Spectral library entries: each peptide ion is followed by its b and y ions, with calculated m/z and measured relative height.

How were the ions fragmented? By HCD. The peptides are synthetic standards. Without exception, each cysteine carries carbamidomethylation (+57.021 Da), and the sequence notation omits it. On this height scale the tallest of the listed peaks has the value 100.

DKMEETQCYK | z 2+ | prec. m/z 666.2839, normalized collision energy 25
147.11:9.7 y(1)
244.13:47.0 b(2)
310.18:7.7 y(2)
375.17:26.1 b(3)
470.21:13.8 y(3)
504.21:14.7 b(4)
511.70:2.7 b(8)(2+)
544.72:3.5 y(8)(2+)
593.23:0.6 b(9)(2+)
598.27:7.9 y(4)
608.77:44.3 y(9)(2+)
633.25:11.9 b(5)
699.31:27.5 y(5)
734.30:4.1 b(6)
828.36:33.4 y(6)
862.36:5.3 b(7)
957.40:60.5 y(7)
1022.39:5.0 b(8)
1088.44:100.0 y(8)
1185.46:6.8 b(9)

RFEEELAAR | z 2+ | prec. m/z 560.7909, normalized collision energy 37
175.12:100.0 y(1)
246.16:7.7 y(2)
281.63:0.4 b(4)(2+)
304.18:5.2 b(2)
317.19:7.6 y(3)
346.16:2.3 b(5)(2+)
402.70:1.8 b(6)(2+)
430.28:29.8 y(4)
433.22:12.4 b(3)
438.22:1.1 b(7)(2+)
473.74:0.4 b(8)(2+)
482.74:0.2 y(8)(2+)
559.32:18.6 y(5)
562.26:17.3 b(4)
688.36:17.0 y(6)
691.30:42.8 b(5)
804.39:20.4 b(6)
817.41:17.0 y(7)
875.43:21.7 b(7)
946.46:11.2 b(8)
964.47:28.3 y(8)

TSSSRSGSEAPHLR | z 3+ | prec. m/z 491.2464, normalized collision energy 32
175.12:6.7 y(1)
189.09:11.4 b(2)
213.13:4.5 y(3)(2+)
261.66:24.1 y(4)(2+)
288.20:4.2 y(2)
297.18:5.7 y(5)(2+)
361.70:0.3 y(6)(2+)
375.67:0.6 b(8)(2+)
425.26:9.9 y(3)
440.19:2.9 b(9)(2+)
475.71:0.7 b(10)(2+)
477.24:0.8 y(9)(2+)
519.25:0.9 b(5)
522.31:41.7 y(4)
555.29:1.7 y(10)(2+)
592.77:0.8 b(12)(2+)
593.35:9.7 y(5)
598.81:10.5 y(11)(2+)
606.28:0.6 b(6)
642.33:100.0 y(12)(2+)
663.31:3.1 b(7)
685.84:78.8 y(13)(2+)
722.39:2.0 y(6)
750.34:3.2 b(8)
809.43:0.8 y(7)
866.45:1.2 y(8)
879.38:13.5 b(9)
950.42:7.7 b(10)
953.48:1.8 y(9)

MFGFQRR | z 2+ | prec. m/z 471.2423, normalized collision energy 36
175.12:100.0 y(1)
279.12:21.6 b(2)
303.68:5.1 y(4)(2+)
331.22:3.5 y(2)
332.19:19.4 y(5)(2+)
336.14:21.8 b(3)
405.72:53.6 y(6)(2+)
459.28:5.4 y(3)
483.21:2.1 b(4)
606.35:2.5 y(4)
663.37:29.2 y(5)

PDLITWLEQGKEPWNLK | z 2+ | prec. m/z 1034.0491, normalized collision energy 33
147.11:5.9 y(1)
213.09:45.7 b(2)
260.20:6.7 y(2)
326.17:100.0 b(3)
374.24:15.4 y(3)
439.26:23.4 b(4)
540.30:16.2 b(5)
560.32:2.3 y(4)
657.37:64.7 y(5)
726.38:14.0 b(6)
764.40:7.7 y(12)(2+)
786.41:12.0 y(6)
814.93:8.3 y(13)(2+)
839.47:4.5 b(7)
914.51:5.8 y(7)
928.01:6.1 y(15)(2+)
968.51:7.8 b(8)
971.53:22.4 y(8)
985.52:4.4 y(16)(2+)
1096.57:2.5 b(9)
1099.59:9.9 y(9)
1228.63:26.0 y(10)
1341.72:25.8 y(11)
1410.73:12.1 b(12)
1527.80:14.2 y(12)
1628.84:13.8 y(13)